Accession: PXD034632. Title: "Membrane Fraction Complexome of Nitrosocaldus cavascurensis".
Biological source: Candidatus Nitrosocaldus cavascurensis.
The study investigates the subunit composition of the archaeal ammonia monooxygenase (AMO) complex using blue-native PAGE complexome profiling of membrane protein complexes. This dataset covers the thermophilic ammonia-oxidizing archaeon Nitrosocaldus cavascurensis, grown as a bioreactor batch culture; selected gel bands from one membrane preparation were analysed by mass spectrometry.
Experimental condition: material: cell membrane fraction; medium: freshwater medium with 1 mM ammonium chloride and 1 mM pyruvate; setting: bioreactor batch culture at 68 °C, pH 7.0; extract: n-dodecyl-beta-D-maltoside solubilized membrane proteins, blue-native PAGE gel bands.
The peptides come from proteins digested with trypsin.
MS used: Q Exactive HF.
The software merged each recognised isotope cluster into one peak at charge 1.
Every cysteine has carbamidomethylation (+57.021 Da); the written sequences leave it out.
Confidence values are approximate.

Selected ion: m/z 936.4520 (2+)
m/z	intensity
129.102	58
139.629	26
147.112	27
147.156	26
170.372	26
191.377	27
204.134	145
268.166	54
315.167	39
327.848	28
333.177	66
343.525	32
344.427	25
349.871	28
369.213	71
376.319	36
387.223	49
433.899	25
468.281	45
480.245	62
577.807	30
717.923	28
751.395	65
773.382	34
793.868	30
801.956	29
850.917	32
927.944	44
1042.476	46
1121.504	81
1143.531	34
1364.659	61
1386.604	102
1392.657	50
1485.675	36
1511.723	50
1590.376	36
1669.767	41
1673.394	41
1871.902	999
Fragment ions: [(129.102, "y1-H2O"), (147.112, "y1"), (204.134, "y2"), (268.166, "b3-H2O"), (315.167, "y3-H2O"), (333.177, "y3"), (369.213, "b4-H2O"), (387.223, "b4"), (468.281, "b5-H2O"), (480.245, "y4"), (751.395, "y7"), (793.868, "y15^2"), (927.944, "precursor-NH3^2"), (1042.476, "y10"), (1121.504, "b11"), (1143.531, "y11"), (1364.659, "a14"), (1386.604, "y13"), (1392.657, "b14"), (1485.675, "y14"), (1871.902, "precursor")]
Top hit: ATLTVNETGPDTGIFEGK and a sodium ion in place of a proton (+21.982 Da), position not fixed by the fragments
How sure: 90%
Other candidates: none close
Protein: Putative Surface associated S-layer protein (NCAV_0187, A0A2K5AP30) | Residues: 929-946 | Precursor neutral mass: 1870.889 Da